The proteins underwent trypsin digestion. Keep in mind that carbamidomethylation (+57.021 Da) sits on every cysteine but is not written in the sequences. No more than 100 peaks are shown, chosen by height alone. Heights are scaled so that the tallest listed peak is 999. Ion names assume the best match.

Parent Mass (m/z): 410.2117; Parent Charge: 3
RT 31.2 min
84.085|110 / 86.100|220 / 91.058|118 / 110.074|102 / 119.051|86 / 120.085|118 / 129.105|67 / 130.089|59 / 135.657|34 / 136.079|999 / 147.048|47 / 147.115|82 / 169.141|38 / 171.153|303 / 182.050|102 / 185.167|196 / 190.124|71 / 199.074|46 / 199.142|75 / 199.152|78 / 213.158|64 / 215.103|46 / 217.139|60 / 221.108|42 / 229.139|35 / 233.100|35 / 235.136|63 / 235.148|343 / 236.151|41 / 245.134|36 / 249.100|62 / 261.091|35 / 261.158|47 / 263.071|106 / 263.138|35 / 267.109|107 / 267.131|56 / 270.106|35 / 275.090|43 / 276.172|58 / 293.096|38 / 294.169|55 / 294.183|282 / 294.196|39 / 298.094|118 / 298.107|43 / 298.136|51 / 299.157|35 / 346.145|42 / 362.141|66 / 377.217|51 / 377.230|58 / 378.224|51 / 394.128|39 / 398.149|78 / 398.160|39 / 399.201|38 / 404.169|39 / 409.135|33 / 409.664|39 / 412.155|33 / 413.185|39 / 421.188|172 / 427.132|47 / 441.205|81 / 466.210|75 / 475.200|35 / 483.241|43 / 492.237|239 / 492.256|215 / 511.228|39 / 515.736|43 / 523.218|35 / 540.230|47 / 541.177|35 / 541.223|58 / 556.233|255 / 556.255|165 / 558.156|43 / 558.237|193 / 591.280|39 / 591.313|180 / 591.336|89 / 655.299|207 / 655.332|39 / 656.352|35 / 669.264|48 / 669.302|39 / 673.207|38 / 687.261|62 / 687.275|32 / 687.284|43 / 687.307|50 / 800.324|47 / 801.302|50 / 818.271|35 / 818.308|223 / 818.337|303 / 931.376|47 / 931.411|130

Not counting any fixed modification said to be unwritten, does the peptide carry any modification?
No modifications to list.

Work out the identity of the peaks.
y1 (147.12) | y2 (261.16) | y3 (421.19) | y4 (558.24) | y5 (687.28) | y6 (818.34) | y7 (931.41) | y7++ (466.21) | y8++ (515.74) | b2 (199.14) | y4-NH3 (541.22) | y6-H2O (800.32) | y6-NH3 (801.30) | imm(H) (110.07)

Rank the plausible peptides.
VVVIMEHCNK (very high)